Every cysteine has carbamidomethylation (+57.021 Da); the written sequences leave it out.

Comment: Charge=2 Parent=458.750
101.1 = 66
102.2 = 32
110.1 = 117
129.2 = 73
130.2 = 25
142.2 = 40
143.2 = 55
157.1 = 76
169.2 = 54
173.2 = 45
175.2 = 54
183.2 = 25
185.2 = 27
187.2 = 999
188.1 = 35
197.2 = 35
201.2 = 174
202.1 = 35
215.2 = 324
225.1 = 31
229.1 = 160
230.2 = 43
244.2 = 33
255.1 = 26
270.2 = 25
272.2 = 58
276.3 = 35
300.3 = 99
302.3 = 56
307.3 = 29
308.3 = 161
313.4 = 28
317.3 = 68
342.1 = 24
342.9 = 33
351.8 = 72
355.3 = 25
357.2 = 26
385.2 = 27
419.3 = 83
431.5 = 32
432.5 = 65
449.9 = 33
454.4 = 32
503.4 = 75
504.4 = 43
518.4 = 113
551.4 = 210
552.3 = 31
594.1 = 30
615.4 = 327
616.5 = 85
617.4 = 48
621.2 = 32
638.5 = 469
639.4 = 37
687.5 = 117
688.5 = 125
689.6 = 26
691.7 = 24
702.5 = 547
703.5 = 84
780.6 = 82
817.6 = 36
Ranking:
1) TLSPVM[Oxidation]PR (almost certain, 99%)
Calculated monoisotopic mass: 915.4848 Da; Bond coverage: 6 of 7; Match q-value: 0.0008; From protein: C-type cytochrome, putative (DR_2095, Q9RSM9); Location: 182-189; Organism: Deinococcus radiodurans; Order not shown by the fragments: T1-L2
Identified fragments: y1 +R at 175.2, y2 +P at 272.2, y3 +M[Oxidation] at 419.3, y4 +V at 518.4, y5 +P at 615.4, y5^2 at 308.3, y6 +S at 702.5, y6^2 at 351.8, b2 +TL at 215.2, b3 +S at 302.3, b2-H2O at 197.2, a2 at 187.2, y5+i at 616.5, y6+i at 703.5

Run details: The peptides result from digestion with trypsin. Fragmentation = HCD. Expect fragment mass errors of up to 0.5 m/z.